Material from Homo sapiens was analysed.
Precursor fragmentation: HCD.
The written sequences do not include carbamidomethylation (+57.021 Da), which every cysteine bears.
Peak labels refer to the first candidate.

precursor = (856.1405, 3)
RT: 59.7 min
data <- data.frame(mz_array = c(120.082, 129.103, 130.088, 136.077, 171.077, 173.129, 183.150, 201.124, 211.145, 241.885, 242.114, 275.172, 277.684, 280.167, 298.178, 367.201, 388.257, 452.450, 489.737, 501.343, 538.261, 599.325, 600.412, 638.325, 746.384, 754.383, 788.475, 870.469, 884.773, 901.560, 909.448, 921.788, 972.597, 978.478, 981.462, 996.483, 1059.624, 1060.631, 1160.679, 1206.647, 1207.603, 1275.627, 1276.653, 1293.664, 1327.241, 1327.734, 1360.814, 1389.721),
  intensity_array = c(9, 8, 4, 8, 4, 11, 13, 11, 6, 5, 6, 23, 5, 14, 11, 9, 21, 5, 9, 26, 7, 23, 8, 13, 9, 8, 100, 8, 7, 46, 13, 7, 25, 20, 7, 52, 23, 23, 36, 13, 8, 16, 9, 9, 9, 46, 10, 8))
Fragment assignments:
y3 +GAK: 275.172
y4 +L: 388.257
y5 +L: 501.343
y6 +V: 600.412
y8 +GM: 788.475
y9 +L: 901.560
y10 +A: 972.597
y11 +S: 1059.624
y12 +T: 1160.679
y14 +SI: 1360.814
b5: 599.325
b6 +F: 746.384
b7 +Y: 909.448
b8 +S: 996.483
b10 +PI: 1206.647
b11 +S: 1293.664
b13^2 +IT: 754.383
y1-H2O: 129.103
y1-NH3: 130.088
y2-NH3: 201.124
b8-H2O: 978.478
b8-H2O^2: 489.737
b9-H2O^2: 538.261
b11-H2O: 1275.627
b11-NH3: 1276.653
b11-H2O^2: 638.325
b12-NH3: 1389.721
int PI-CO: 183.150
int PI: 211.145
int SPI-H2O: 280.167
int SPI: 298.178
imm(F): 120.082
imm(Y): 136.077
y11 iso1: 1060.631
Possible peptides:
#1 KENNIFYSPISITSALGMVLLGAK, firm, 99%
Matched intensity: 82% | Measured neutral mass: 2565.400 Da